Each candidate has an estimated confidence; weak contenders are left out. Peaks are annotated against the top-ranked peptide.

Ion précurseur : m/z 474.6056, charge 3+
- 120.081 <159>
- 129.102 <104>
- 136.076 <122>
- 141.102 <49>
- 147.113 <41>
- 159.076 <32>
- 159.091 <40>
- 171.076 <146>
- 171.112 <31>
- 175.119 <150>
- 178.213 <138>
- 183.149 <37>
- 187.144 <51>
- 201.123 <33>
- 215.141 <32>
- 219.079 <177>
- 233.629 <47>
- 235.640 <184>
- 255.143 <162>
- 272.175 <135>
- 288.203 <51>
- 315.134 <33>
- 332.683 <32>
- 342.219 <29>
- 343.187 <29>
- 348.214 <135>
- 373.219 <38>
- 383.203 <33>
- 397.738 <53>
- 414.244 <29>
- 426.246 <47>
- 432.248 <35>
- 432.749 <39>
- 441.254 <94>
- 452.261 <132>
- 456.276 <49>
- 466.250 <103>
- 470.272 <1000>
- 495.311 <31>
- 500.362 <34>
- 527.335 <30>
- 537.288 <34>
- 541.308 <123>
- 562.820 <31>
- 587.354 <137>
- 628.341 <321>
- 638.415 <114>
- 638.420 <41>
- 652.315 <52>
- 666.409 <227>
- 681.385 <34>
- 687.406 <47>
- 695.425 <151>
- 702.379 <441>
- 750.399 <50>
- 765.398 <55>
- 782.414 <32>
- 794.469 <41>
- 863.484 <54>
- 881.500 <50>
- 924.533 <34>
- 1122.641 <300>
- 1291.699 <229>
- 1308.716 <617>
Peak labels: [(175.119, "y1 +R"), (272.175, "y2 +P"), (373.219, "y3 +T"), (470.272, "y4 +P"), (235.640, "y4(2+)"), (541.308, "y5 +A"), (628.341, "y6 +S"), (1122.641, "y10"), (1308.716, "y11 +W"), (456.276, "b3 +LWR"), (666.409, "b5 +PL"), (794.469, "b6 +Q"), (397.738, "b6(2+)"), (881.500, "b7 +S"), (441.254, "b7(2+)"), (255.143, "y2-17"), (452.261, "y4-18"), (426.246, "y8-18(2+)"), (1291.699, "y11-17"), (863.484, "b7-18"), (432.248, "b7-18(2+)"), (638.415, "a5"), (159.076, "SA internal"), (343.187, "WR internal"), (159.091, "Imm-W")]
First choice: LWRPLQSAPTPR (0.99)
Modifications: none; Formula: C65H104N20O16; Monoisotopic mass: 1420.7939 Da; Intensity explained: 60%; Bonds covered: 10 of 11; Neutral mass: 1420.795 Da; Order taken from the database: P4-L5

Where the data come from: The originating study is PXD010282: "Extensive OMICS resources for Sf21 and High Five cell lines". The study covers Spodoptera frugiperda and Trichoplusia ni. Experimental condition: strain: High Five; material: cells; extract: tryptic peptides, high pH reversed-phase prefractionated; method: MaxQuant Andromeda peak list, HCD FTMS. Enzymatic digestion was performed using trypsin. The peak lists were processed by MaxQuant, which moves fragments of known charge to their 1+ m/z.